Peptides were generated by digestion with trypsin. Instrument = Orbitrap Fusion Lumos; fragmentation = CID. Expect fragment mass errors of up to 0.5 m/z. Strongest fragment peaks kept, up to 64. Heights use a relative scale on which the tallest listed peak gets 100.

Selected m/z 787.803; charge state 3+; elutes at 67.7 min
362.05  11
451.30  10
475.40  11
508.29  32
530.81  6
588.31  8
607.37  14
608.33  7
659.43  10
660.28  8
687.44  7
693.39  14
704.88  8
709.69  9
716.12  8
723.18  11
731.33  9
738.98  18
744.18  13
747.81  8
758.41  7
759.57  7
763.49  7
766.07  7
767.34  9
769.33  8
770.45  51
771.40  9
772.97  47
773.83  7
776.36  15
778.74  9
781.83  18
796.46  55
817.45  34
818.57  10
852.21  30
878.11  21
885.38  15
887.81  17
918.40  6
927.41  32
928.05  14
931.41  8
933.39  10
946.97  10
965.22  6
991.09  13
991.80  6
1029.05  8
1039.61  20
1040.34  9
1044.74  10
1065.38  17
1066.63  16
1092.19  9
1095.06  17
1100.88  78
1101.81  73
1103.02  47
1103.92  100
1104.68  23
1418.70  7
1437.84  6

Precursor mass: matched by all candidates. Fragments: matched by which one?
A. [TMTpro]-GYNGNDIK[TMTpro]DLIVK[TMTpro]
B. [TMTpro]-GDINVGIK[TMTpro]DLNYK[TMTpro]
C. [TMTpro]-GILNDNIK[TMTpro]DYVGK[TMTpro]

[TMTpro]-GILNDNIK[TMTpro]DYVGK[TMTpro], labeled C. The b and y ions that match come to 3 for A, 4 for B and 19 for C.

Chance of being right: 99%
Peaks accounted for: [(451.30, "y1"), (475.40, "b2"), (508.29, "y2"), (588.31, "b3"), (607.37, "y3"), (608.33, "y3 isotope"), (659.43, "y6++"), (716.12, "y7++"), (738.98, "b8++"), (770.45, "y4"), (771.40, "y4 isotope"), (772.97, "y8++"), (781.83, "p-H2O+++"), (796.46, "b9++"), (817.45, "b5"), (818.57, "b5 isotope"), (878.11, "b10++"), (885.38, "y5"), (887.81, "y10++"), (918.40, "b11-H2O++"), (927.41, "b11++"), (931.41, "b6"), (946.97, "b12-H2O++")]